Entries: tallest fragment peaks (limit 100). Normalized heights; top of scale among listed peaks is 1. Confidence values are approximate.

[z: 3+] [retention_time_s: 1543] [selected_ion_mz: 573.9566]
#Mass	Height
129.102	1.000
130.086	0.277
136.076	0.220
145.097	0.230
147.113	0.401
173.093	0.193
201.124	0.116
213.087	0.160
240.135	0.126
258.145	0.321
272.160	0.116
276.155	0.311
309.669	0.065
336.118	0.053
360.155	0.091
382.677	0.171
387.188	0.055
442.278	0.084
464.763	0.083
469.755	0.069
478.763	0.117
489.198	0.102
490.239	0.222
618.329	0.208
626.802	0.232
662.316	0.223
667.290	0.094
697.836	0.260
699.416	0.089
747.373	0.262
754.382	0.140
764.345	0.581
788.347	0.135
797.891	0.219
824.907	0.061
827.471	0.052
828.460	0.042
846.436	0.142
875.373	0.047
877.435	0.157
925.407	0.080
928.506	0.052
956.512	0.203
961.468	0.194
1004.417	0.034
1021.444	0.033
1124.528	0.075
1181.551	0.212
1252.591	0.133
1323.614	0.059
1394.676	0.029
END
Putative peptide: ATIRKEQEPDFEEK (0.99)
Modifications: none; Chemical formula: C74H118N20O27; Calculated monoisotopic mass: 1718.8475 Da; Backbone bonds with an ion: 9 of 13; Species: Mus musculus; Precursor neutral mass: 1718.848 Da; Order taken from the database: I3-R4, K5-E6, D10-E12
Interpreted peaks:
* 129.102 = y1-H2O+
* 130.086 = y1-NH3+
* 145.097 = a2+
* 147.113 = y1+
* 173.093 = b2+
* 258.145 = y2-H2O+
* 276.155 = y2+
* 360.155 = int. PDF
* 382.677 = y6++
* 387.188 = y3-H2O+
* 442.278 = b4+
* 469.755 = b8-H2O++
* 478.763 = b8++
* 489.198 = int. EPDF
* 667.290 = y5+
* 699.416 = b6+
* 764.345 = y6+
* 824.907 = y13++
* 827.471 = b7+
* 875.373 = y7-H2O+
* 956.512 = b8+
* 1004.417 = y8-NH3+
* 1021.444 = y8+

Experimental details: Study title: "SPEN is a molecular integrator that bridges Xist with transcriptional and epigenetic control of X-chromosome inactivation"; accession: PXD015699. Sample species: Mus musculus. The sample: material: nuclear extract; extract: GFP-trap immunoprecipitate. The protease used was trypsin. The mass spectrometer used was Q Exactive HF-X, with HCD as the fragmentation method.